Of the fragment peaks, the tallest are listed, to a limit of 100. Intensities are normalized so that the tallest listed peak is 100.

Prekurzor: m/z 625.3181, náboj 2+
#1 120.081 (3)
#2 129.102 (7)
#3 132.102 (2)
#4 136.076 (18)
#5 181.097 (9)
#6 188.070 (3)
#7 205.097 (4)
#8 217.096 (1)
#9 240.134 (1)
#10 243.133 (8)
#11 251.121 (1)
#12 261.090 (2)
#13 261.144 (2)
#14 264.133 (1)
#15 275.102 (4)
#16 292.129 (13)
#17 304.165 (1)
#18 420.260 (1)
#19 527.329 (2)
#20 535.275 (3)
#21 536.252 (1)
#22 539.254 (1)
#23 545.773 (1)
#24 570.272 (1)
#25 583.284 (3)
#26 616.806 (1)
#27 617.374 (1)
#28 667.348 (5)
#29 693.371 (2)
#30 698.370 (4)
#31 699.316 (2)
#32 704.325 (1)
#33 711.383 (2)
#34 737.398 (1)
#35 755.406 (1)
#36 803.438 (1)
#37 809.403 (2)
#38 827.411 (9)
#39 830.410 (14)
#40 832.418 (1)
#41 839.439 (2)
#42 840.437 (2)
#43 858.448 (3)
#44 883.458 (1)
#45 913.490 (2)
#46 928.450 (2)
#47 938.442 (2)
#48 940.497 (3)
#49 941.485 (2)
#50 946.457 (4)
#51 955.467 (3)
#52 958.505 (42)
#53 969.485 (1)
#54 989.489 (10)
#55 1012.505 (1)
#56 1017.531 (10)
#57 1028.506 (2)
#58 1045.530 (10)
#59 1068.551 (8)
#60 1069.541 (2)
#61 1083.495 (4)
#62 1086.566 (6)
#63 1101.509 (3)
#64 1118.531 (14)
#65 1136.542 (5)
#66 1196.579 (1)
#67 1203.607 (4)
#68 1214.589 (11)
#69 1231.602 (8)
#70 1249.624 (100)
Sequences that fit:
1. YQKYKFMEL (99%)
Modified residues: none | Calculated mass: 1248.6213 Da | Precursor error: +0.3 ppm | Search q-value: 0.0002 | Stretches of unproven order: none
What each peak is: 1249.62 = precursor+, 958.51 = y(7)+, 136.08 = imm Y, 830.41 = y(6)+, 1118.53 = b(8)+, 292.13 = b(2)+, 989.49 = b(7)+, 1068.55 = y(8)-H2O+, 243.13 = y(2)-H2O+, 1086.57 = y(8)+, 667.35 = y(5)+, 275.10 = b(2)-NH3+, 583.28 = b(4)+, 940.50 = y(7)-H2O+, 1101.51 = b(8)-NH3+, 535.28 = y(8)-NH3++, 858.45 = b(6)+, 120.08 = imm F, 941.49 = y(7)-NH3+, 840.44 = b(6)-H2O+, 1069.54 = y(8)-NH3+, 132.10 = y(1)+, 261.14 = y(2)+, 261.09 = internal ME, 693.37 = b(5)-H2O+, 711.38 = b(5)+, 420.26 = internal KYK, 539.25 = y(4)+, 264.13 = a(2)+, 616.81 = precursor-NH3++, 536.25 = internal KFME, 570.27 = internal YKFM

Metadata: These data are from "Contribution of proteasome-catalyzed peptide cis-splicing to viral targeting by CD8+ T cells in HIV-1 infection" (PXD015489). Sample species: Homo sapiens. Sample conditions: strain: C8166; material: T cell line cells; treatment: uninfected; extract: HLA class I-bound peptides (W6/32 immunoprecipitation). The peptides went into the measurement without being digested by a protease. MS instrument: Orbitrap Fusion Lumos.